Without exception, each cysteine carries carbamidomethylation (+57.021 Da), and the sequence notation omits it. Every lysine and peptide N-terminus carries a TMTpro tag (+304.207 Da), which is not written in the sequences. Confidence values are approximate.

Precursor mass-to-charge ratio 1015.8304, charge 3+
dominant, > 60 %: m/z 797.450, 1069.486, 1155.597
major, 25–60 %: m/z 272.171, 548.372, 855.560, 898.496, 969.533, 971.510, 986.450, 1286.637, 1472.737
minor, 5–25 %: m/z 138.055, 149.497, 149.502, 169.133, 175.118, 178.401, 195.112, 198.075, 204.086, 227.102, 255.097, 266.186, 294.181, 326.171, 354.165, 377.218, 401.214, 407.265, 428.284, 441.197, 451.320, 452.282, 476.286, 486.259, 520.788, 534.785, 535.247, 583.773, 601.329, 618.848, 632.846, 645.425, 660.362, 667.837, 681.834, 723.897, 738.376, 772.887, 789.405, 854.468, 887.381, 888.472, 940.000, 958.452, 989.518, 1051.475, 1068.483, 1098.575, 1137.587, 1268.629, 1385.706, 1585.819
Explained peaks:
175.118: y1
272.171: y2
401.214: y3
601.329: y5
797.450: y7
898.496: y8
969.533: y9
1098.575: y10
1155.597: y11
1286.637: y12
1385.706: y13
1472.737: y14
1585.819: y15
940.000: y18 2+
887.381: b5
986.450: b6
1137.587: y11-H2O
1268.629: y12-H2O
660.362: b4-H3PO4
789.405: b5-H3PO4
888.472: b6-H3PO4
1069.486: b7-H3PO4
958.452: a6
195.112: PP internal
227.102: EP internal
294.181: PPV internal
407.265: PPVL internal
Best candidate: TNS[Phospho]AEVT[Phospho]PPVLSVMGEATPVSIEPR
Confidence: tentative, 50%
Runners-up: T[Phospho]NSAEVT[Phospho]PPVLSVMGEATPVSIEPR - tentative, 40%
The peaks do not settle the modification site.
Protein match: Mitotic deacetylase-associated SANT domain protein (MIDEAS, Q6PJG2); Protein positions: 698-722; Protein's organism: Homo sapiens; Neutral mass: 3044.469 Da

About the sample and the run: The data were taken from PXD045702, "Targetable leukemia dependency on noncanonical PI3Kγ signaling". Organism of origin: Homo sapiens. Experimental condition: extract: phosphopeptide enrichment (Fe-NTA). Proteolysis was carried out with trypsin. MS/MS on Orbitrap Fusion Lumos, fragmentation by HCD.